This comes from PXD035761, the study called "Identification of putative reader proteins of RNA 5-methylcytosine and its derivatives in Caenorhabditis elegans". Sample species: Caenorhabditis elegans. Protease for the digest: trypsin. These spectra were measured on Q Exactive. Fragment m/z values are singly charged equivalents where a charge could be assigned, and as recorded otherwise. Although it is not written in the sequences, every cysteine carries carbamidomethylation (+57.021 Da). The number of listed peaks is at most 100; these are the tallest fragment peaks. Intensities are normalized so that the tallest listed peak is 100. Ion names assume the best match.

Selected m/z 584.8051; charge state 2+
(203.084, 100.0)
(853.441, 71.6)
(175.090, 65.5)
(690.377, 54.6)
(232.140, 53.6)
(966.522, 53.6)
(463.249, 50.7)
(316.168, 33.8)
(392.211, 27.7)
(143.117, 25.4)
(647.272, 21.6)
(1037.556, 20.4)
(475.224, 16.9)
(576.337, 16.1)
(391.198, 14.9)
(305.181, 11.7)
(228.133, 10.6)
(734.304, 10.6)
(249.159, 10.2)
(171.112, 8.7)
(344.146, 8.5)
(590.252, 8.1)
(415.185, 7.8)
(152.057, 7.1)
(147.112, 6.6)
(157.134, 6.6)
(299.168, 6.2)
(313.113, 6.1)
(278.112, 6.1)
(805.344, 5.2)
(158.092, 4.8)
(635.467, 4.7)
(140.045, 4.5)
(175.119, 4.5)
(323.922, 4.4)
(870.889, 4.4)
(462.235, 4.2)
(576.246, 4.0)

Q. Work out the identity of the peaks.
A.
b2 203.084
y8 853.441
a2 175.090
y7 690.377
y9 966.522
y5 463.249
b3 316.168
y4 392.211
y10 1037.556
y6 576.337
internal LYN 391.198
y3 305.181
internal NI 228.133
y1 147.112
internal NIA 299.168
internal YN 278.112
internal ALYN 462.235
b5-NH3 576.246

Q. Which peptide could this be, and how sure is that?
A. MALYNIASTGK
Match confidence: secure, 99%